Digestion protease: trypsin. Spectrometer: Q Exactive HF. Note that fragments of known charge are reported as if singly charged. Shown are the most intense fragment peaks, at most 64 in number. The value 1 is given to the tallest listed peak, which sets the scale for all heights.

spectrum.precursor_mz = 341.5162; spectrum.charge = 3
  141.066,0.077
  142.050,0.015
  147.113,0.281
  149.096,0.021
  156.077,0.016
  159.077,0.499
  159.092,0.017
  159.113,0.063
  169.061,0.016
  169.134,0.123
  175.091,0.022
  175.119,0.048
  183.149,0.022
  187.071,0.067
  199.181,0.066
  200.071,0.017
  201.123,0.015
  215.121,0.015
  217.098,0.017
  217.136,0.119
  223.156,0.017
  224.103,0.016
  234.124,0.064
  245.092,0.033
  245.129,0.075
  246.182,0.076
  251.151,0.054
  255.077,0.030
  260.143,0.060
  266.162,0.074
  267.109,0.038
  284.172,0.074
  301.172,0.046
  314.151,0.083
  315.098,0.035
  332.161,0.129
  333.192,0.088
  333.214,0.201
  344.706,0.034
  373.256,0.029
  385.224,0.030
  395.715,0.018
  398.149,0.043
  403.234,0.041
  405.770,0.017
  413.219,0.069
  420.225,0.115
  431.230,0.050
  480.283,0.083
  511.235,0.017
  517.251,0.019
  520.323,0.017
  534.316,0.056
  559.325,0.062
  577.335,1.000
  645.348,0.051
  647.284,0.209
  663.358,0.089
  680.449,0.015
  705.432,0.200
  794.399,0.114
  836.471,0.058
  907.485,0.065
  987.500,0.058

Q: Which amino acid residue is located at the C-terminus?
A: Lysine [K].

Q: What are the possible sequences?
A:
1. DAMKPFSVK, probability 99%

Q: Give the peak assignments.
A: 577.34 (y5+), 159.08 (a2+), 147.11 (y1+), 333.21 (y3+), 705.43 (y6+), 332.16 (PFS internal), 480.28 (y4+), 314.15 (PFS-H2O internal), 246.18 (y2+), 245.13 (PF internal), 187.07 (b2+), 559.33 (y5-H2O+), 260.14 (MK internal), 836.47 (y7+), 431.23 (PFSV internal), 344.71 (y6-NH3++), 169.06 (b2-H2O+)

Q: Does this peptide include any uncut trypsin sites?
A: Missed cleavages: none.

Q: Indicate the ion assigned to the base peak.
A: m/z: 577.335 | Ion: y5+ | Description: the last 5 residues (PFSVK), charge 1+